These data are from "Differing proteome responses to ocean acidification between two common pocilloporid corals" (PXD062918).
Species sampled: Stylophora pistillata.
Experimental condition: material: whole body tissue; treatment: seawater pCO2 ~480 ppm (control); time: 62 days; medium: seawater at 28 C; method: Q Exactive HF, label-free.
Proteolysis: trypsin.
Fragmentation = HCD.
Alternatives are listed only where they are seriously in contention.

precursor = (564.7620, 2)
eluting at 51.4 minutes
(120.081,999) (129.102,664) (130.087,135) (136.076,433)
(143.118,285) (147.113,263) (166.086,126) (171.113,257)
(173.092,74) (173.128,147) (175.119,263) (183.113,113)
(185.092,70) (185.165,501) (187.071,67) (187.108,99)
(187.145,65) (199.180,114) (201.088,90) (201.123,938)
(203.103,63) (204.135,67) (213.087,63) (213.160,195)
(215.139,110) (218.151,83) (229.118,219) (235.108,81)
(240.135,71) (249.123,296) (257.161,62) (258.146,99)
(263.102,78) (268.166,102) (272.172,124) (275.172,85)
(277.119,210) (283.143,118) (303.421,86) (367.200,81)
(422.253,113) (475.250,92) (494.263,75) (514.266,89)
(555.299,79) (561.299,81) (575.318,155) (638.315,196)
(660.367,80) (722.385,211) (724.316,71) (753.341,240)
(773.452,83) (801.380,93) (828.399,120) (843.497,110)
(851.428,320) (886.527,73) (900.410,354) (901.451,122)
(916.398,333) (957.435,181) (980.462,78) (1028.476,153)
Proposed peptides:
- DLFDYAEQK (almost certain, 99%)
Calculated monoisotopic mass: 1127.5135 Da | Share of listed intensity explained: 42% | Bond coverage: 6 of 8 | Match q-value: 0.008 | Protein: Argininosuccinate synthase (ass1, A0A2B4S7F2) | Species: Stylophora pistillata | Neutral mass: 1127.509 Da | Order not fixed by the main ion series: D1-L2, A6-E7
Labelled peaks:
147.113	y1
275.172	y2
475.250	y4
638.315	y5
753.341	y6
900.410	y7
229.118	b2
129.102	y1-H2O
130.087	y1-NH3
257.161	y2-H2O
258.146	y2-NH3
201.123	a2
120.081	immonium F
136.076	immonium Y